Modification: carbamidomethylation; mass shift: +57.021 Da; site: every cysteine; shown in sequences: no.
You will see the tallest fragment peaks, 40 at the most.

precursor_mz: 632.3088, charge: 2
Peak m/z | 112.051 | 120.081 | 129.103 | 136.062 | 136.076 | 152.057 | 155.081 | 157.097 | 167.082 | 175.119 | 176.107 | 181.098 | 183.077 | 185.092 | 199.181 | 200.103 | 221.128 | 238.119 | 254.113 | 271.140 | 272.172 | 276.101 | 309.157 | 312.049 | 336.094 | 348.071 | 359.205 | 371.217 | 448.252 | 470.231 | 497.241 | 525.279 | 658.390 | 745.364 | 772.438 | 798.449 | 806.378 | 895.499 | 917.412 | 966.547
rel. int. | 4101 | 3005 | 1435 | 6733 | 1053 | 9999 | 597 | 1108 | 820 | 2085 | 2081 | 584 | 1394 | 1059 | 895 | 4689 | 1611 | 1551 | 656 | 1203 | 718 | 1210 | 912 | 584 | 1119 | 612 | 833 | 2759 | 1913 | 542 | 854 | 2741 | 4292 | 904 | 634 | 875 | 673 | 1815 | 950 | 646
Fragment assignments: y_1 = 175.119; y_4 = 448.252; y_6 = 658.390; y_9^2 = 497.241; b_2 = 200.103; b_3 = 271.140; y_7-H3PO4^2 = 371.217; y_8-H3PO4 = 798.449; y_9-H3PO4 = 895.499; b_2-NH3 = 183.077; b_3-NH3 = 254.113; int. PGT[Phospho] = 336.094
Ranked matches:
#1 AQAPGT[Phospho]PISVSR, 0.99
Modifications: phosphorylation on T6; Molecular formula: C50H87N16O20P; Share of listed intensity explained: 33%; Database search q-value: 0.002; Protein: Cytohesin-2 (NCU08023, Q7SAL8); Location: 21-32; Protein's organism: Neurospora crassa

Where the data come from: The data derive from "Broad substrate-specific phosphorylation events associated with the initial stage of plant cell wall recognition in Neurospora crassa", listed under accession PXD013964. The sample is from Neurospora crassa. Digestion: trypsin. The measurements were made on Q Exactive.